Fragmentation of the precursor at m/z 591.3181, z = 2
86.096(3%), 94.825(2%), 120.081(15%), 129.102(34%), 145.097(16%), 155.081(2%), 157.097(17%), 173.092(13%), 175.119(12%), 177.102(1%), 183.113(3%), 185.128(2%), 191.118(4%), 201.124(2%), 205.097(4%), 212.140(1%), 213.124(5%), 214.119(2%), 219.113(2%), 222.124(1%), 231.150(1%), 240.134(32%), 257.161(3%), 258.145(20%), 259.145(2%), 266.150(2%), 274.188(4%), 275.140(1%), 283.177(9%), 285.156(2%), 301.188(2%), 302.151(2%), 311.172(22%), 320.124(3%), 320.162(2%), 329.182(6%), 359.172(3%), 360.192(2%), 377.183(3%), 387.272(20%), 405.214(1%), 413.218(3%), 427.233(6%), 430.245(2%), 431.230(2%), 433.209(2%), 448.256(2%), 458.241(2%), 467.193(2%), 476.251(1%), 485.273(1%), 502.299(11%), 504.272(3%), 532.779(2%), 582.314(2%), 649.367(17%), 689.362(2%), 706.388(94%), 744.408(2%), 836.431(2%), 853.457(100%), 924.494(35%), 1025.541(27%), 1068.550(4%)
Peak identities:
86.096 Imm-L/I
120.081 Imm-F
129.102 a2
145.097 TA-CO internal
155.081 TA-H2O internal
157.097 b2
173.092 TA internal
175.119 y1
177.102 FG-CO internal
183.113 VT-H2O internal
191.118 AF-CO internal
201.124 VT internal
205.097 FG internal
219.113 AF internal
240.134 b3-H2O
257.161 y2-NH3
258.145 b3
274.188 y2
301.188 a4
302.151 TAF-H2O internal
311.172 b4-H2O
320.124 GFD internal
320.162 TAF internal
329.182 b4
377.183 TAFG internal
387.272 y3
427.233 y7²⁺
433.209 GFDL internal
448.256 a5
458.241 b5-H2O
467.193 FGFD internal
476.251 b5
485.273 y4-NH3
502.299 y4
504.272 y9-H2O²⁺
582.314 p-H2O²⁺
649.367 y5
689.362 y6-NH3
706.388 y6
836.431 y7-NH3
853.457 y7
924.494 y8
1025.541 y9
Possible identities:
- GVTAFGFDLVR (prob. 0.99)
Elemental formula: C55H84N14O15 | Theoretical neutral mass: 1180.6241 Da | Share of listed intensity explained: 92% | Neutral mass: 1180.622 Da | Order not fixed by the main ion series: G1-V2

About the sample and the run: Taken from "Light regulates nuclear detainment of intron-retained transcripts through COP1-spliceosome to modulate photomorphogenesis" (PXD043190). Material from Arabidopsis thaliana was analysed. The sample: genotype: DCS3 overexpression (HA tag); treatment: immunoprecipitation bait DCS3 (HA tag). The digestion used trypsin. Instrument used: Orbitrap Fusion. Fragmentation used: HCD.